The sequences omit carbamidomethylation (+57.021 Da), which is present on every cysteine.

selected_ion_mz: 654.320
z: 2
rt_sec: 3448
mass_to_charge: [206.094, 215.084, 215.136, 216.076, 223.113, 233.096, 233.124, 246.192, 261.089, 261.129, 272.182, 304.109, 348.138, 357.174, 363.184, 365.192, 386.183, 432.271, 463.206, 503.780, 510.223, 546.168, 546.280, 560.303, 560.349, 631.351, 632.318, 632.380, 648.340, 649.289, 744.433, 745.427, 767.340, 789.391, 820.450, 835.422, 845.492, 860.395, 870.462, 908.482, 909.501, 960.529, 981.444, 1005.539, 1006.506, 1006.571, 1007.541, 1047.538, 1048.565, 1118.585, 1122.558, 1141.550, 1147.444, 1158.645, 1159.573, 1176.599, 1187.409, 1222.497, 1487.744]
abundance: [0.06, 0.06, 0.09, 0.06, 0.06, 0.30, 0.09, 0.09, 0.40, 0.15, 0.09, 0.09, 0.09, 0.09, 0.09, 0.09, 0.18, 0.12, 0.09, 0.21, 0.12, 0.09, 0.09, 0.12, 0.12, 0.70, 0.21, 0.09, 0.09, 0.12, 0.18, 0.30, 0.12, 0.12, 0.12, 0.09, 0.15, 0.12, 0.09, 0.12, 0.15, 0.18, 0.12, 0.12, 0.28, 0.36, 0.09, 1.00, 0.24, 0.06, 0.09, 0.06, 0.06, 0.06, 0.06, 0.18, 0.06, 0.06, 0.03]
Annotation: 631.35 is y5 | 744.43 is y6 | 845.49 is y7 | 960.53 is y8 | 1047.54 is y9 | 1176.60 is y10 | 261.09 is b2 | 1159.57 is y10-NH3 | 233.10 is a2 | 386.18 is int AQW
Plausible peptides:
1. MESDTIAQWVK (0.99)
Mods: none; Calculated mass: 1306.6227 Da; Explained intensity: 37%; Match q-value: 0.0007

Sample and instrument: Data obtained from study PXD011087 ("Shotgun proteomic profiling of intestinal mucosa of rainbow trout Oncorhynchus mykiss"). The analysed material came from Oncorhynchus mykiss. The sample: material: posterior intestinal mucosa; treatment: Yersinia ruckeri biotype 1 (CSF007-82) bath exposure; time: 3 days post exposure; extract: FASP tryptic digest. For digestion, trypsin was used. For these measurements the instrument was TripleTOF 5600.